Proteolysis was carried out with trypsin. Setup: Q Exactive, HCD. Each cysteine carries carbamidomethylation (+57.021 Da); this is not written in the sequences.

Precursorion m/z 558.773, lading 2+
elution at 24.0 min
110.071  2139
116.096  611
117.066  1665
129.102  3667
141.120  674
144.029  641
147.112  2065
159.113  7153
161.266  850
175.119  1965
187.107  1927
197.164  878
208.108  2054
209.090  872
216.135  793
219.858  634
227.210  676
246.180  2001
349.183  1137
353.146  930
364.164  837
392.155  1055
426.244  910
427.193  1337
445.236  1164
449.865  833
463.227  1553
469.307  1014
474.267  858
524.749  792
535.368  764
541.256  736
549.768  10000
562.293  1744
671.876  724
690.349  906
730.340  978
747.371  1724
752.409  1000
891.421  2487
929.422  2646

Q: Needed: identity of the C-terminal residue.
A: Arginine, written R.

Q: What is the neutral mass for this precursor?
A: Computed: 1115.531 Da. Method: (m/z − 1.00728) × 2.

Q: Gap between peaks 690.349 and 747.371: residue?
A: The spacing comes out at 57.022. That corresponds to glycine (G), residue mass 57.021.

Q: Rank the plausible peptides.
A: QPGSGQVNSSR
Certainty: 99%

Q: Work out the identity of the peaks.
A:
| m/z | ion |
|---|---|
| 175.119 | y1 |
| 208.108 | b2-H2O |
| 209.090 | b2-NH3 |
| 349.183 | y3 |
| 353.146 | b4-NH3 |
| 427.193 | b5 |
| 463.227 | y4 |
| 549.768 | p-H2O++ |
| 562.293 | y5 |
| 690.349 | y6 |
| 730.340 | y7-NH3 |
| 747.371 | y7 |
| 891.421 | y9 |

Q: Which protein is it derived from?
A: mRNA decay activator protein ZFP36L1 (Zfp36l1, P23950), residues 104 to 114.

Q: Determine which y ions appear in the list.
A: y1, y3, y4, y5, y6, y7 and y9.

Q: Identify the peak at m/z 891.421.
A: Assignment for m/z 891.421: y9, i.e. the last 9 residues (GSGQVNSSR), charge 1+.